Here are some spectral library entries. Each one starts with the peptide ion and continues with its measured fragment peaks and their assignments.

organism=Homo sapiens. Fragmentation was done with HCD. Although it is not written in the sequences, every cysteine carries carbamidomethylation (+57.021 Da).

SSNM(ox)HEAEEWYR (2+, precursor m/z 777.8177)
110.071	30	imm H
129.103	10	?
136.076	9	imm Y
159.092	8	imm W
175.072	7	b2+
175.119	35	y1+
221.104	10	?
267.110	13	int(HE)
289.115	22	b3+
321.157	14	y2-NH3+
338.183	19	y2+
372.152	10	b4-CH4SO+
436.150	12	b4+
464.190	9	?
481.216	17	?
509.212	14	b5-CH4SO+
524.262	33	y3+
545.215	18	a5+
560.247	44	y8++
573.208	9	b5+
601.766	14	?
638.254	15	b6-CH4SO+
641.763	8	?
653.305	35	y4+
658.787	10	?
702.261	9	?
702.304	9	?
702.804	10	?
728.305	8	?
736.814	14	?
737.311	24	?
745.820	60	parent-CH4SO++
782.350	30	y5+
853.386	98	y6+
964.418	16	y7-H2O+
967.378	7	b9-CH4SO+
982.428	100	y7+
992.413	7	?
1119.488	78	y8+
1202.525	16	y9-CH4SO+
Certainty: 0.99